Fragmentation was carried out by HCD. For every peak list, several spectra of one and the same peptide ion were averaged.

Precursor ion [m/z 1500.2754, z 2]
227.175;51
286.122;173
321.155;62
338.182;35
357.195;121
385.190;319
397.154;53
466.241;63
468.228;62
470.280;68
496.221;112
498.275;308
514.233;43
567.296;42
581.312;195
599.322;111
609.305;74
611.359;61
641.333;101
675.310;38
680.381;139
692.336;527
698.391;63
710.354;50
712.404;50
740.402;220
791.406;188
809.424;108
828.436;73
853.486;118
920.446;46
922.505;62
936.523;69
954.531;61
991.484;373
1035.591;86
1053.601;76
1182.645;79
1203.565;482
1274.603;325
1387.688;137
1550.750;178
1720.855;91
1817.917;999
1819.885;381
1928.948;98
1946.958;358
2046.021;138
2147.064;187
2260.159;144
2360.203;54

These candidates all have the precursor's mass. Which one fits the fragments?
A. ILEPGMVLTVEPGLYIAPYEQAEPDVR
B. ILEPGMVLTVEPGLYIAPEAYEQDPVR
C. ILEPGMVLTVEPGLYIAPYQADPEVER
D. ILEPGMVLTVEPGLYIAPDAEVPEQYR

ILEPGMVLTVEPGLYIAPDAEVPEQYR, choice D.

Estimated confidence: firm
Explained peaks:
- b2, 227.175
- int. PGM, 286.122
- y2-NH3, 321.155
- y2, 338.182
- int. PGMV, 385.190
- y3, 466.241
- int. PGMVL, 498.275
- int. PGMVLT, 599.322
- b6, 641.333
- y5-NH3, 675.310
- y5, 692.336
- a7, 712.404
- b7, 740.402
- y6, 791.406
- b8, 853.486
- y7, 920.446
- b9-H2O, 936.523
- b9, 954.531
- y8, 991.484
- b10-H2O, 1035.591
- b10, 1053.601
- b11, 1182.645
- y10, 1203.565
- y11, 1274.603
- y12, 1387.688
- y13, 1550.750
- y15, 1720.855
- y16, 1817.917
- y17-H2O, 1928.948
- y17, 1946.958
- y18, 2046.021
- y19, 2147.064
- y20, 2260.159